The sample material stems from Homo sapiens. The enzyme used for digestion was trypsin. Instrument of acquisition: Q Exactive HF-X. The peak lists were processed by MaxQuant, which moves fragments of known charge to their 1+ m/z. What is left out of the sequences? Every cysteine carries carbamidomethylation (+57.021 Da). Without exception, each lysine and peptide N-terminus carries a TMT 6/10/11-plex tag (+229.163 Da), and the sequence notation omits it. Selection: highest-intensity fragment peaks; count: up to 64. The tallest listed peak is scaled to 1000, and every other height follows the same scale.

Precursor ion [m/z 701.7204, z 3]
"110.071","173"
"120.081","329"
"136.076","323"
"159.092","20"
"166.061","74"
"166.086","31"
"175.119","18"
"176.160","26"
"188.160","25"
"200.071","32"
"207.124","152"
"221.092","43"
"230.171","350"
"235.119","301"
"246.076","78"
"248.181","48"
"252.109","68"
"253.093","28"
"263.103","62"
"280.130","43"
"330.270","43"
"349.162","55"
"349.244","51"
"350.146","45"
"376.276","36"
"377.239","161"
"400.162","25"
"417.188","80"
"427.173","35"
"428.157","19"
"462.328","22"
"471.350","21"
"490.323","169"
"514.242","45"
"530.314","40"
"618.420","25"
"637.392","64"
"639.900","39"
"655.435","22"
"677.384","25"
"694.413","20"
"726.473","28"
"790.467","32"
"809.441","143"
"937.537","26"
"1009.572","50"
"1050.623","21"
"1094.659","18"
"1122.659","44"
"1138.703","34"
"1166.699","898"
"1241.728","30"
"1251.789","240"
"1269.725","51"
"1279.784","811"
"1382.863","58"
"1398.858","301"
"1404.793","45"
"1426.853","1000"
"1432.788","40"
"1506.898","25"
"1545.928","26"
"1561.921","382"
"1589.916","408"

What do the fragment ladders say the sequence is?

A neutral mass of 2102.139 Da follows from the precursor at m/z 701.7204 with charge 3+.

Reading the y ions from the C-terminus, with water plus a proton (19.018) as the start:
y1 166.086: +147.068 = F
y2 280.130: +114.044 = N
y3 417.188: +137.058 = H
y4 514.242: +97.054 = P
MH+ minus the last y ion: 1588.90 = residues not identified by this step

From a start of one proton (1.007), the b ions read from the N-terminal end:
b1 377.239: +376.232 = F with the terminal +229.16
b2 490.323: +113.084 = L/I
b3 637.392: +147.069 = F
b4 694.413: +57.021 = G
b5 809.441: +115.028 = D
b6 1166.699: +357.258 = K(+229.16)
b7 1279.784: +113.085 = L/I
b8 1426.853: +147.069 = F
b9 1589.916: +163.063 = Y

The sequence assigned to this spectrum is FIFGDKIFYPHNF, and its computed mass is 2102.140 Da. These steps cannot tell L from I.

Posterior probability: 0.99
Marked peaks: [(110.071, "immonium H"), (120.081, "immonium F"), (136.076, "immonium Y"), (166.086, "y1"), (207.124, "internal PH-28"), (230.171, "intact tag"), (235.119, "internal PH"), (252.109, "internal HN"), (263.103, "y2-17"), (280.130, "y2"), (349.162, "internal PHN"), (349.244, "a1"), (377.239, "b1"), (400.162, "y3-17"), (417.188, "y3"), (462.328, "a2"), (471.350, "internal KI"), (490.323, "b2"), (514.242, "y4"), (530.314, "internal GDK"), (618.420, "internal KIF"), (637.392, "b3"), (677.384, "internal FGDK"), (694.413, "b4"), (809.441, "b5"), (1138.703, "a6"), (1166.699, "b6"), (1251.789, "a7"), (1279.784, "b7"), (1398.858, "a8"), (1426.853, "b8"), (1561.921, "a9"), (1589.916, "b9")]